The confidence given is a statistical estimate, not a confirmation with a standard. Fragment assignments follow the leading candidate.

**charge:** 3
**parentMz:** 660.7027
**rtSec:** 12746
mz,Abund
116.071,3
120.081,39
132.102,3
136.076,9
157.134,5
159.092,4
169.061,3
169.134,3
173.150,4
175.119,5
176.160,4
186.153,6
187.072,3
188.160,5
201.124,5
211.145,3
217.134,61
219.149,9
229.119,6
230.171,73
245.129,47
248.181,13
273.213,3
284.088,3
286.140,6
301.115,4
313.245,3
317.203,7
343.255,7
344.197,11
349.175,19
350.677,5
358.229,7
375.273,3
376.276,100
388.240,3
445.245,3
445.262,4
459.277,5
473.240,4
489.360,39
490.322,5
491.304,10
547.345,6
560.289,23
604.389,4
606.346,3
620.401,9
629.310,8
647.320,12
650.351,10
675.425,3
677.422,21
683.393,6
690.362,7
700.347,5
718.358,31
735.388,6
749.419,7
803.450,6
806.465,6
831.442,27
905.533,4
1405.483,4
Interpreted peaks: 120.081: Imm-F, 169.061: int(EG-H2O), 187.072: int(EG), 201.124: int(VE-CO), 211.145: int(LP), 217.134: int(PF-CO), 229.119: int(VE), 230.171: whole tag, 245.129: int(PF), 286.140: int(VEG), 317.203: b1+, 344.197: int(PFV), 376.276: y1+, 388.240: b2+, 445.262: b3+, 473.240: int(PFVE), 489.360: y2+, 560.289: b4+, 620.401: y3+, 629.310: b5-H2O+, 647.320: b5+, 677.422: y4+, 690.362: a6+, 700.347: b6-H2O+, 718.358: b6+, 803.450: a7+, 806.465: y5+, 831.442: b7+, 905.533: y6+
Proposed sequence: [TMT6plex]-SAGDSALPFVEGMLK[TMT6plex] (prob. 99%)
Modified residues: a TMT 6/10/11-plex tag on the N-terminus and a TMT 6/10/11-plex tag on K15
Formula: C83[13C]8H148N18[15N]2O26S
Monoisotopic mass: 1979.0803 Da
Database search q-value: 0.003
From protein: Light harvesting protein (Lhcf23, R1EY91)
Location: 247-261
Protein's organism: Emiliania huxleyi
Neutral mass: 1979.086 Da
Order not fixed by the main ion series: P8-F9

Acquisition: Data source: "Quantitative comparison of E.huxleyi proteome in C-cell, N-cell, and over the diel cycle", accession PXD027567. Sample species: Emiliania huxleyi. Digestion enzyme: trypsin. Mass spectrometer Q Exactive HF, fragmentation HCD.